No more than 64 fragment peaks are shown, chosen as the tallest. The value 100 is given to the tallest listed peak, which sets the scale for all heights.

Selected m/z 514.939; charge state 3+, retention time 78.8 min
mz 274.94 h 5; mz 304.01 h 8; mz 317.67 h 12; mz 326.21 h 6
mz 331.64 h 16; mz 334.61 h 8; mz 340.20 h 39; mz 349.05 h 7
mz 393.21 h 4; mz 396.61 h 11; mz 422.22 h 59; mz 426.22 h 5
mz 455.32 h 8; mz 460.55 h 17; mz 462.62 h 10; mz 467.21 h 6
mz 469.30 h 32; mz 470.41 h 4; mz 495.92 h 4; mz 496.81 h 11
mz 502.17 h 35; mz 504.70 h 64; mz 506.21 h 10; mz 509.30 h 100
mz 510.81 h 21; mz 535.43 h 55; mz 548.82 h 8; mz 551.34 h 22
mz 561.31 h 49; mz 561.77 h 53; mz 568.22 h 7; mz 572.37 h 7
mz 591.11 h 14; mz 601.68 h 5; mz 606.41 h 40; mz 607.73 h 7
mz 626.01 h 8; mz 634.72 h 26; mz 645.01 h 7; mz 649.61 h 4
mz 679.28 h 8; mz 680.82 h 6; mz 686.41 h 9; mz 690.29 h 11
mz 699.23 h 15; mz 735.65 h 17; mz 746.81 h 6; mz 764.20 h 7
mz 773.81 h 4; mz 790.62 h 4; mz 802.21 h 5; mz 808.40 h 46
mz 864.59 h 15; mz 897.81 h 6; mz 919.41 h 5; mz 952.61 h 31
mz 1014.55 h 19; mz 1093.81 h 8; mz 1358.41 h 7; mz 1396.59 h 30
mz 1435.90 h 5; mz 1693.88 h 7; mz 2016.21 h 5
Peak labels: 422.22 y3+ +FQK; 535.43 y4+ +L; 606.41 y5+ +A; 304.01 y5++; 735.65 y6+ +E; 864.59 y7+ +E; 496.81 y8++ +Q; 601.68 y10++ +PI; 551.34 b5+; 679.28 b6+ +Q; 340.20 b6++; 808.40 b7+ +E; 469.30 b8++ +E; 504.70 b9++ +A; 561.77 b10++ +L; 634.72 b11++ +F; 1396.59 b12+ +Q; 699.23 b12++; 919.41 b8-H2O+; 460.55 b8-H2O++; 495.92 b9-H2O++; 626.01 b11-H2O++; 331.64 b6-H2O++ or b6-NH3++; 690.29 b12-H2O++ or b12-NH3++; 509.30 p-H2O+++
Best candidate: DPKPIQEEALFQK
Posterior probability: 0.99
Molecular formula: C70H111N17O22 | Calculated mass: 1541.8090 Da | Source protein: Pterin-binding domain-containing protein (dnm_013350, A0A975BHW6) | Protein positions: 23-35 | Species: Desulfonema magnum | Observed mass: 1541.795 Da | Order not fixed by the main ion series: D1-K3, P4-I5

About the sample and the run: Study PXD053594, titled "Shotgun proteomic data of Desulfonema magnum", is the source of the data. The sample material stems from Desulfonema magnum str. Montpellier. The study asks how the sulfate-reducing Desulfobacteraceae family achieves its broad substrate range, using proteogenomics of six representative species grown on many substrates. This dataset holds shotgun proteomes of Desulfonema magnum cells grown with different single organic substrates (aliphatic acids and aromatic compounds), one run per substrate here. The sample: material: cells; medium: phenylacetate; extract: whole-cell lysate, in-solution tryptic digest (shotgun). Proteins were cut into peptides with trypsin. The instrument in this experiment was Bruker Daltonics amaZon series. Expect fragment mass errors of up to 0.5 m/z.